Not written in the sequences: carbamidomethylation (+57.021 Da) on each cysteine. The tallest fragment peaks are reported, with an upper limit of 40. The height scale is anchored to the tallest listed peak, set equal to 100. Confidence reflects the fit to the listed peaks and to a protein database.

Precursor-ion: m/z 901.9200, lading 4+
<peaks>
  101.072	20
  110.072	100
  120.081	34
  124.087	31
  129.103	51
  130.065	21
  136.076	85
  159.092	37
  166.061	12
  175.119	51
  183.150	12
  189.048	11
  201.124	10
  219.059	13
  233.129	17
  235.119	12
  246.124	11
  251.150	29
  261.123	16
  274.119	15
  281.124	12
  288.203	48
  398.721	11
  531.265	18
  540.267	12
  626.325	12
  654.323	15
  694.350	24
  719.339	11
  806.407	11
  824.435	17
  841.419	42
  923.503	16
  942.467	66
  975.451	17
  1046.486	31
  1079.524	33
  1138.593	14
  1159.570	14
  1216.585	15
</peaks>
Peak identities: 110.072: imm(H), 136.076: imm(Y), 942.467: y7, 175.119: y1, 288.203: y2, 841.419: y6, 159.092: imm(W), 120.081: imm(F), 1079.524: y8, 694.350: y5, 531.265: y8-H2O++, 233.129: YP-CO internal, 261.123: YP internal, 1216.585: y9, 540.267: y8++
Likeliest peptide: KYPMEHGIITN[Deamidated]WDDMEKIWHHTFYNELR
How sure: likely
Runners-up: KYPMEHGIITNWDDMEKIWHHTFYNELR via the M+1 peak (unlikely)
Observed mass: 3603.651 Da

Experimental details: Sample species: Homo sapiens. Experimental condition: material: peripheral blood mononuclear cells; treatment: untreated control; extract: nuclear proteins; method: Q Exactive LC-MS/MS. Fragmentation: HCD.